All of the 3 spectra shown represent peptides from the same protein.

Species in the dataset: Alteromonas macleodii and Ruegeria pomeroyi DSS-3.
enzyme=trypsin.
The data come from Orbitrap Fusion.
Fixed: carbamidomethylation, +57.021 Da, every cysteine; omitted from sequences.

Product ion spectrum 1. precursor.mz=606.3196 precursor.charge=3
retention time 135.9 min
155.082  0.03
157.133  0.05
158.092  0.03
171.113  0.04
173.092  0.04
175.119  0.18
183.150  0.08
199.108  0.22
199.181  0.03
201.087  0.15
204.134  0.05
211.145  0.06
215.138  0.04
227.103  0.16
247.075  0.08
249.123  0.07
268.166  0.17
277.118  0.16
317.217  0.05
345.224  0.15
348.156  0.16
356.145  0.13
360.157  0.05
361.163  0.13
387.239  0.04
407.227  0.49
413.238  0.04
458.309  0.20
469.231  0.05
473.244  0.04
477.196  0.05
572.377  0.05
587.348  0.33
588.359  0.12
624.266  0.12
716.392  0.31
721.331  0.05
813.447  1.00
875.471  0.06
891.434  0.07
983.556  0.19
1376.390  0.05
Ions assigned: 813.447: y(7), 407.227: y(7)^2+, 587.348: y(5), 716.392: y(6), 199.108: int(PE-CO), 458.309: y(4), 983.556: y(9), 175.119: y(1), 268.166: int(PLG), 277.118: b(2), 348.156: b(3), 227.103: int(PE), 345.224: y(3), 201.087: int(EA), 356.145: int(PEE), 624.266: b(5), 183.150: int(PL-CO), 249.123: a(2), 891.434: b(8), 211.145: int(PL), 477.196: b(4), 469.231: int(LPEE), 721.331: b(6), 173.092: int(EA-CO), 171.113: int(LG), 413.238: int(ELGL), 158.092: y(1)-NH3
Putative peptide: FEAEFPLGLPEELGLR, probability 0.99
Likely interfering peptide: MDLIAQLEAEQIAALGK [z=3] - 204.134: y(2), 247.075: b(2), 317.217: y(3), 360.157: b(3), 473.244: b(4), 572.377: y(6)

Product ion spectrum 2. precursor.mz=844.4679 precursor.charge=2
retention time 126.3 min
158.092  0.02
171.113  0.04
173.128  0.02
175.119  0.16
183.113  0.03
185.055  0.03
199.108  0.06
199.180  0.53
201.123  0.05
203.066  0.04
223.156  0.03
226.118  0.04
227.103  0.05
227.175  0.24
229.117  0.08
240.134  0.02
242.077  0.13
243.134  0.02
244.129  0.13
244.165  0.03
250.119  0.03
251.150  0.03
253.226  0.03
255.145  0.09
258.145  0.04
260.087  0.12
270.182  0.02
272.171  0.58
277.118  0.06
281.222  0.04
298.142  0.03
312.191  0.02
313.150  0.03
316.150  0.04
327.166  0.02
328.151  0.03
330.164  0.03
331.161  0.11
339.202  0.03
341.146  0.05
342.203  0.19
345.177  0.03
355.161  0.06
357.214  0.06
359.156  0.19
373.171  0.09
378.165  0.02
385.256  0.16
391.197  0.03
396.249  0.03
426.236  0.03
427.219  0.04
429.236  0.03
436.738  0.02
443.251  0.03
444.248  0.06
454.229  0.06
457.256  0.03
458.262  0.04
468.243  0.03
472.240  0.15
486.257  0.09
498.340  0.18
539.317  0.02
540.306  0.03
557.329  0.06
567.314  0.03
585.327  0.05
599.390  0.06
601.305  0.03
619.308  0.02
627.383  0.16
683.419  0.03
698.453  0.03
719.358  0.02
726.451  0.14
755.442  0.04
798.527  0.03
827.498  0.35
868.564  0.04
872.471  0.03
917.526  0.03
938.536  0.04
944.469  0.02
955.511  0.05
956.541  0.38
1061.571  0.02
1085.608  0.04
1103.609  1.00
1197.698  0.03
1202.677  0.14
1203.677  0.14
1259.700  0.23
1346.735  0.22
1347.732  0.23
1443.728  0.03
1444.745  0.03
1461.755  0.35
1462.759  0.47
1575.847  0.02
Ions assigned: 1103.609: y(9), 272.171: y(2), 199.180: a(2), 1462.759: y(13) iso1, 956.541: y(8), 1461.755: y(13), 827.498: y(7), 227.175: b(2), 1259.700: y(11), 1347.732: y(12) iso1, 1346.735: y(12), 342.203: b(3), 359.156: int(DSGV), 498.340: y(4), 627.383: y(5), 385.256: y(3), 175.119: y(1), 1203.677: y(10) iso1, 726.451: y(6), 1202.677: y(10), 244.129: int(SGV), 242.077: int(DSG-H2O), 260.087: int(DSG), 373.171: int(LDSG), 255.145: y(2)-NH3, 486.257: b(5), 229.117: int(LD), 557.329: a(6), 277.118: int(FE), 585.327: b(6), 201.123: int(TV), 203.066: int(DS), 938.536: y(8)-H2O, 316.150: int(LDS), 458.262: a(5), 1085.608: y(9)-H2O, 226.118: int(SGV-H2O), 468.243: b(5)-H2O, 185.055: int(DS-H2O), 330.164: int(ETV), 429.236: b(4), 298.142: int(LDS-H2O), 1444.745: y(13)-NH3, 391.197: int(SGVF), 567.314: b(6)-H2O, 443.251: int(TVEL), 183.113: int(TV-H2O), 173.128: int(TV-CO), 944.469: b(9)-H2O, 243.134: int(EL), 378.165: int(FET), 158.092: y(1)-NH3
Putative peptide: LLDSGVFETVELIPR, probability 0.99

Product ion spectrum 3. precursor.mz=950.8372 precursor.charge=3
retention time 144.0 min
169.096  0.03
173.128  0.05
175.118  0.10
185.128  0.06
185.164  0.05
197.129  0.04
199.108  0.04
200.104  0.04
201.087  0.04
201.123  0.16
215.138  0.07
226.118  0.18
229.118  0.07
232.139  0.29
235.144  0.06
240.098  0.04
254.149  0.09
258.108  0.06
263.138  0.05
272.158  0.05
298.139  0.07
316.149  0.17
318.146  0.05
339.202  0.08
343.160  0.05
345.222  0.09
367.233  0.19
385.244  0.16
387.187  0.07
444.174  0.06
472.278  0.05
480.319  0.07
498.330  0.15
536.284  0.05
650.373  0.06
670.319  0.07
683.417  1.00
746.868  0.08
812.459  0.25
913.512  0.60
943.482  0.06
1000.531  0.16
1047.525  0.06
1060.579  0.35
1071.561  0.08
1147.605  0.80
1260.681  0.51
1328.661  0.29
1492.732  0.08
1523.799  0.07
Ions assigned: 683.417: y(6), 1147.605: y(10), 913.512: y(8), 1260.681: y(11), 1060.579: y(9), 232.139: y(2), 1328.661: b(13), 812.459: y(7), 367.233: b(4)-H2O, 226.118: int(PQ), 201.123: int(LS), 385.244: b(4), 1000.531: b(10), 498.330: b(5), 175.118: y(1), 254.149: int(GLT-H2O), 345.222: y(3), 1071.561: b(11), 339.202: int(PQL), 480.319: b(5)-H2O, 215.138: int(LT), 258.108: int(EQ), 1047.525: y(18)^2+, 235.144: int(YV-CO), 444.174: int(QDAE), 173.128: int(LS-CO), 272.158: int(GLT), 263.138: int(YV), 200.104: int(AQ), 201.087: int(AE), 197.129: int(LT-H2O), 240.098: int(EQ-H2O)
Putative peptide: LGLTLSTAQDAEQYVLSFTEPQLLGR, probability 0.98

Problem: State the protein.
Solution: Outer membrane protein assembly factor BamA (bamA, Q5LSU6, Ruegeria pomeroyi).

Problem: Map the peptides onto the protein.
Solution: LLDSGVFETVELIPR (90-104), LGLTLSTAQDAEQYVLSFTEPQLLGR (477-502), FEAEFPLGLPEELGLR (698-713).

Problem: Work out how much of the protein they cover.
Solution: 57 of 787 residues covered (7%).